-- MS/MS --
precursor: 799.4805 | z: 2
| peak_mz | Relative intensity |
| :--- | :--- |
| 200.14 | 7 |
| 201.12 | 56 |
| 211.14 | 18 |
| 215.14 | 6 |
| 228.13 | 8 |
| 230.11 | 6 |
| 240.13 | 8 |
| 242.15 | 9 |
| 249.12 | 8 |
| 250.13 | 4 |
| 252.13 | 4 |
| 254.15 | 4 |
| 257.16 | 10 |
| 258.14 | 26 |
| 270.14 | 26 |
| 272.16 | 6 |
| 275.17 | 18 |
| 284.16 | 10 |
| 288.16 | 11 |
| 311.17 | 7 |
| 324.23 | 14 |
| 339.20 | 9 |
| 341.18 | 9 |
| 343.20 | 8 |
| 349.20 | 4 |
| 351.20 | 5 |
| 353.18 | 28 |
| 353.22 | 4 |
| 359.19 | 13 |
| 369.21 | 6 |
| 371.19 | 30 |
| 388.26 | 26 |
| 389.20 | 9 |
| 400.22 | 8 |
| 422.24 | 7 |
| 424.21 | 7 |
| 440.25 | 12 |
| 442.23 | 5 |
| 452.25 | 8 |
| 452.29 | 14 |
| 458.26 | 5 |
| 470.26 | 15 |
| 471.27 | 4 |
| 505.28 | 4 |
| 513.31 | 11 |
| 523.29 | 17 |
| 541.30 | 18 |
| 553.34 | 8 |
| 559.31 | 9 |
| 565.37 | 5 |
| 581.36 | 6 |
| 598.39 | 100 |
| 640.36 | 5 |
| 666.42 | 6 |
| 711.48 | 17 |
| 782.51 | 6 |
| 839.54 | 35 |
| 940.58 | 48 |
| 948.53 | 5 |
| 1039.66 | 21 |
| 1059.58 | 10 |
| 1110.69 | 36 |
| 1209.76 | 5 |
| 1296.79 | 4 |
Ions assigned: b2 201.12, internal-IQ 242.15, internal-AVT-H2O 254.15, y2-H2O 257.16, y2-NH3 258.14, internal-AVT 272.16, y2 275.17, b3-H2O 284.16, internal-LPI 324.23, internal-TGAL 343.20, internal-TSVA 359.19, b4-H2O 371.19, y3 388.26, b4 389.20, internal-PIIQ 452.29, b5-H2O 470.26, b6-H2O 541.30, b6 559.31, y5-NH3 581.36, y5 598.39, b7-H2O 640.36, y6 711.48, y7 782.51, y8 839.54, y9 940.58, y10 1039.66, y11 1110.69, y12 1209.76, y13 1296.79
Proposed sequence: TVTSVAVTGALPIIQK, probability 99%
Molecular formula: C72H128N18O22 | Calculated mass: 1596.9451 Da | Precursor mass error: +0.9 ppm | Backbone bonds with an ion: 12 of 15 | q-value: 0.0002 | Precursor neutral mass: 1596.946 Da | Stretches of unproven order: T1-V2, P12-I13, Q15-K16

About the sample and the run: The specimen is from Rattus norvegicus. Primary rat hepatocyte proteins digested and analysed by LC-MS/MS on a Q Exactive HF-X to identify 3-OH-NBP-modified Cys, Lys and Ser sites. Proteins were cut into peptides with trypsin. Instrument for these spectra: Q Exactive HF-X.